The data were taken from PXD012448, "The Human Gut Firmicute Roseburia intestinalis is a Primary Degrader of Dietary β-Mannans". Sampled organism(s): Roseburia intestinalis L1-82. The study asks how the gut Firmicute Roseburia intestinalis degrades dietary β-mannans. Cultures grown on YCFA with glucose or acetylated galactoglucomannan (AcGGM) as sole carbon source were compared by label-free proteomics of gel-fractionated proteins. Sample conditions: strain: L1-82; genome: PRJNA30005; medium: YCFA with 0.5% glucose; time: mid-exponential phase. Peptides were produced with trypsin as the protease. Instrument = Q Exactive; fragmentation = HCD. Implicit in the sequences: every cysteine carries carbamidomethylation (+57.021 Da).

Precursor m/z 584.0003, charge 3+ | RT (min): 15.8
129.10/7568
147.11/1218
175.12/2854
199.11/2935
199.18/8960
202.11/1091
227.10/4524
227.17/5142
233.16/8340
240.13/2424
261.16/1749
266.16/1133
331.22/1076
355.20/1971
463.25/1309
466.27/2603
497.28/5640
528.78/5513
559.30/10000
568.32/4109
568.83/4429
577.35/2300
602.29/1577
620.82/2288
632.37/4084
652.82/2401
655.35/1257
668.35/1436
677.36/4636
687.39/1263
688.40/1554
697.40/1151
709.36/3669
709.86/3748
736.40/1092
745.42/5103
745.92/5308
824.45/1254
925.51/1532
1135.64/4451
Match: IFPEKPITHKPMGVR (very strong)
Modifications: none | Monoisotopic mass: 1748.9760 Da | Precursor error: +1.8 ppm | Matched intensity: 49% | Cleavages seen: 8 of 14 | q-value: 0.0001 | Protein's organism: Roseburia intestinalis | Measured neutral mass: 1748.979 Da | Residues whose order the peaks leave open: I1-F2, P3-E4, P6-I7, P11-V14
Fragment ions:
y1	175.12
a2	233.16
b2	261.16
internal PEK	355.20
y8++	463.25
y13+++	497.28
y5	559.30
y10++	568.32
y10++ isotope	568.83
internal PITHK	577.35
y11++	632.37
y6	687.39
y13++	745.42
y13++ isotope	745.92
y7	824.45
y8	925.51
y10	1135.64